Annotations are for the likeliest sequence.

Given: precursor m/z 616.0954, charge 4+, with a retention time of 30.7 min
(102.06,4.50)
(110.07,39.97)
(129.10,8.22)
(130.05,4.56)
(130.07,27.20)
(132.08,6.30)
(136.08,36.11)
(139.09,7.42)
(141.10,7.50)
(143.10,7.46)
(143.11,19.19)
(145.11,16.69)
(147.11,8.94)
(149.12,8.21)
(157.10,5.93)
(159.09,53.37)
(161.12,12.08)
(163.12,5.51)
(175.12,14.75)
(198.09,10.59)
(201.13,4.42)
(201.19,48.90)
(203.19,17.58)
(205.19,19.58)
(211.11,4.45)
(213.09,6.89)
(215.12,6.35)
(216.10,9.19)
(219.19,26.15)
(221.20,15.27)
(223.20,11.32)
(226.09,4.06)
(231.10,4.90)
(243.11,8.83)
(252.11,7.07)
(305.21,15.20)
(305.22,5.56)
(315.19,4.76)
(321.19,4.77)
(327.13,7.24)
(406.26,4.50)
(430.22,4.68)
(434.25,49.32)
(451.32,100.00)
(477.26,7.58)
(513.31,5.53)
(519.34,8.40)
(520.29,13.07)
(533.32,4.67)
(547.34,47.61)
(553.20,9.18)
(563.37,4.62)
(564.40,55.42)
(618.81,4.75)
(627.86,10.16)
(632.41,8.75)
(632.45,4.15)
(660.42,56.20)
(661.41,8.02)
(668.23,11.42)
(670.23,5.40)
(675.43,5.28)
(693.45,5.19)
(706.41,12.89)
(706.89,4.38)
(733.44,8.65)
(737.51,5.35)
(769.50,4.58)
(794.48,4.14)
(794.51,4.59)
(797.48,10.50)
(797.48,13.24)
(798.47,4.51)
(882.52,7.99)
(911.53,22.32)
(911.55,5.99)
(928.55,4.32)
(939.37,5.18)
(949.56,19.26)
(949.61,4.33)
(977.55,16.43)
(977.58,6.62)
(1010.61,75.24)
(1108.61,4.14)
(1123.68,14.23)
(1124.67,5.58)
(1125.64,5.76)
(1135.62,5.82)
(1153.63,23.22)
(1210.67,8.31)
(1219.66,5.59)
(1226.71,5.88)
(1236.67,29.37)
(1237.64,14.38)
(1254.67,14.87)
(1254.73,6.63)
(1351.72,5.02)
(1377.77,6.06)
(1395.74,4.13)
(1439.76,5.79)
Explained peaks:
110.07 → imm H
159.09 → imm W
198.09 → internal NT-H2O
216.10 → internal NT
231.10 → internal TE
243.11 → internal NQ
305.21 → cleaved tag
406.26 → a1
434.25 → b1
451.32 → y1
519.34 → a2
520.29 → b6(2+)
547.34 → b2
564.40 → y2
660.42 → b3
675.43 → y3-H2O
693.45 → y3
797.48 → b4
911.53 → b5
1125.64 → a7
1135.62 → b7-H2O
1153.63 → b7
1236.67 → b8-H2O
1237.64 → b8-NH3
1254.67 → b8
Peptide matches:
1. (+304.21)-ELLHNQNTWLNTELK(+304.21) 0.99
Chemical formula: C96[13C]14H177N29[15N]2O32
Error: -2.5 ppm
Intensity explained: 45%
Protein: Nucleoprotein TPR (TPR, A0ABI7WAT2)
Protein's organism: Felis catus
Measured neutral mass: 2460.352 Da
Stretches of unproven order: W9-T12

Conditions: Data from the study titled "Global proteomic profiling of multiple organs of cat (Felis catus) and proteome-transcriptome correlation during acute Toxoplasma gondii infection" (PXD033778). Sample: Felis catus. Sample conditions: time: 7 days post-infection. Proteolytic enzyme: trypsin. MS instrument: TripleTOF 5600.